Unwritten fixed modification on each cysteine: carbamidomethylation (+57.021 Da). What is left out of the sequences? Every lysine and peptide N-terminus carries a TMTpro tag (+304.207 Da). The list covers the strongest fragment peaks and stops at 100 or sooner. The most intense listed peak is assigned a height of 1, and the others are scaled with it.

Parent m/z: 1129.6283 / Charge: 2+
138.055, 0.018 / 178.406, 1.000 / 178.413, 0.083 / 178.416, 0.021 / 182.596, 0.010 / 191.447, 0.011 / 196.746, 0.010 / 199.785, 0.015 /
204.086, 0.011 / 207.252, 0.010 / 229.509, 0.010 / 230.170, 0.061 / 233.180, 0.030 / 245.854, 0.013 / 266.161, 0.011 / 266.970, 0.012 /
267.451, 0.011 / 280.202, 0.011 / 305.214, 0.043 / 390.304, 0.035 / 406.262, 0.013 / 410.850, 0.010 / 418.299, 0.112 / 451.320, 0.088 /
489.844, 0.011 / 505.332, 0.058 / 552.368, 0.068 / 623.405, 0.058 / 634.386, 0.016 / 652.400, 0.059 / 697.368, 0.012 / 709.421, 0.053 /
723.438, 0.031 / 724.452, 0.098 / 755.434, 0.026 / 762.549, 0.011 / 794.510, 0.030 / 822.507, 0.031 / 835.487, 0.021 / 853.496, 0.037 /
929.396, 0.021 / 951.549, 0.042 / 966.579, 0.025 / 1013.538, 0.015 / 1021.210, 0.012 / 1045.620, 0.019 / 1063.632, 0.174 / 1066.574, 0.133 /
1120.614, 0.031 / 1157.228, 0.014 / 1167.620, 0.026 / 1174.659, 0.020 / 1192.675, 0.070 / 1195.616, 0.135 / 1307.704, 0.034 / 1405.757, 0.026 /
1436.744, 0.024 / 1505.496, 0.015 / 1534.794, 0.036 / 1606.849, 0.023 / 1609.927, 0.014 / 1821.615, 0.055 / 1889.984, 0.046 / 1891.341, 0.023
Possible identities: {"LSFGLEDEPLETATK": "confident"}
Modified residues: only the fixed ones
Monoisotopic mass: 2257.2339 Da
Mass error: +3.6 ppm
Matched intensity: 49%
Bond coverage: 14 of 14
Protein match: Erlin-2 (ERLIN2, O94905)
Position in protein: 323-337
Identified fragments: 305.214 whole tag, 390.304 a1, 418.299 b1, 451.320 y1, 505.332 b2, 552.368 y2, 623.405 y3, 634.386 b3-H2O, 652.400 b3, 709.421 b4, 724.452 y4, 794.510 a5, 822.507 b5, 835.487 y5-H2O, 853.496 y5, 951.549 b6, 966.579 y6, 1045.620 y7-H2O, 1063.632 y7, 1066.574 b7, 1120.614 precursor-H2O++, 1167.620 a8, 1174.659 y8-H2O, 1192.675 y8, 1195.616 b8, 1307.704 y9, 1405.757 b10, 1436.744 y10, 1534.794 b11, 1606.849 y12

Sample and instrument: The material is from Homo sapiens. The protease used was trypsin. The spectra come from Orbitrap Fusion Lumos, and fragmentation was by HCD.